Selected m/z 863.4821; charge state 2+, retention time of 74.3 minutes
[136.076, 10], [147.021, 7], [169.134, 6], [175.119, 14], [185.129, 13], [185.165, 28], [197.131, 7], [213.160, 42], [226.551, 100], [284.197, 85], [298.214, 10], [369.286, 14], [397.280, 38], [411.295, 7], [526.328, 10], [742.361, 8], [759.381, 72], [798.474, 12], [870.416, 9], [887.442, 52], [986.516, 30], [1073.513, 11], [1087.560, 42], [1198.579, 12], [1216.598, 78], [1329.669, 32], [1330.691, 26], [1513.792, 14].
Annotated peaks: 175.12 (y1), 759.38 (y6), 887.44 (y7), 986.52 (y8), 1087.56 (y9), 1216.60 (y10), 1329.67 (y11), 1513.79 (y13), 213.16 (b2), 284.20 (b3), 397.28 (b4), 742.36 (y6-NH3), 870.42 (y7-NH3), 1198.58 (y10-H2O), 185.17 (a2), 369.29 (a4), 185.13 (internal-AL), 298.21 (internal-ALI)
Rank 1: IVALIETVQPVC(+57.02)VER (confidence 99%)
Modifications: carbamidomethylation on C12
Elemental formula: C76H132N20O23S
Backbone bonds with an ion: 9 of 14
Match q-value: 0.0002
Source protein: Eukaryotic peptide chain release factor GTP-binding subunit (FOMPIDRAFT_1035273, S8EHD3)
Observed mass: 1724.950 Da

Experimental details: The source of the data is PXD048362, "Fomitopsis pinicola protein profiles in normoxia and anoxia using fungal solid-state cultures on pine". The sample originates from Fomitopsis pinicola. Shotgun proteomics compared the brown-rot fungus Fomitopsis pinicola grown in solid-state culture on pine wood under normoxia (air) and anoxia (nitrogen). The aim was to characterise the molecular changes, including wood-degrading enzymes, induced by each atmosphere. The sample was digested using trypsin. MS used: Orbitrap Exploris 480.